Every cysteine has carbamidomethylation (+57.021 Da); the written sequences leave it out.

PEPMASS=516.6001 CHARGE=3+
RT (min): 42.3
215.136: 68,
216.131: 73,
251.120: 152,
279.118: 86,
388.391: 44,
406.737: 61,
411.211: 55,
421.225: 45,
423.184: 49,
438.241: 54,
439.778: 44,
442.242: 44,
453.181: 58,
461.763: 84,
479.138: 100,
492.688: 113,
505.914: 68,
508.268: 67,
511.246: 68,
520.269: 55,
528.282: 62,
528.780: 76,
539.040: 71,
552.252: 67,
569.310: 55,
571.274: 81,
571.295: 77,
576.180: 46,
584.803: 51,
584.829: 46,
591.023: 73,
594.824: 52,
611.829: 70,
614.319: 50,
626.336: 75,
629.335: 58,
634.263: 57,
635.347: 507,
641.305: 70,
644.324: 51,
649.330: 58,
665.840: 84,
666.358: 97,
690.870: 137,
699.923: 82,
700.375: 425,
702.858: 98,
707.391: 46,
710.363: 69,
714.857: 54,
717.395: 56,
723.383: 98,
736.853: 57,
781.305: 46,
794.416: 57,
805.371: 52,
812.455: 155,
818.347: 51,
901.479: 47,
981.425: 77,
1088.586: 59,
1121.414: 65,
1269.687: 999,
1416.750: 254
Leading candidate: MFTIDQIKEAHSK
Confidence: very high
Mods: none
Elemental formula: C68H110N18O21S
Share of listed intensity explained: 51%
Precursor neutral mass: 1546.778 Da
Stretches of unproven order: D5-Q6, I7-K8, A10-K13
Ion assignments: y4 (442.242), y5 (571.295), y7 (812.455), y7^2 (406.737), y9^2 (528.282), y10^2 (584.829), y11 (1269.687), y11^2 (635.347), y12 (1416.750), b2 (279.118), y2-H2O (216.131), y8-H2O^2 (461.763), y11-H2O^2 (626.336), y12-NH3^2 (700.375), b11-NH3^2 (649.330), a2 (251.120), y9^2+i (528.780)

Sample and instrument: Sample source (organism): Flavobacterium johnsoniae. Recorded for this sample: medium: CYE medium. Protease used: trypsin. The experiment used timsTOF Pro as its mass spectrometer.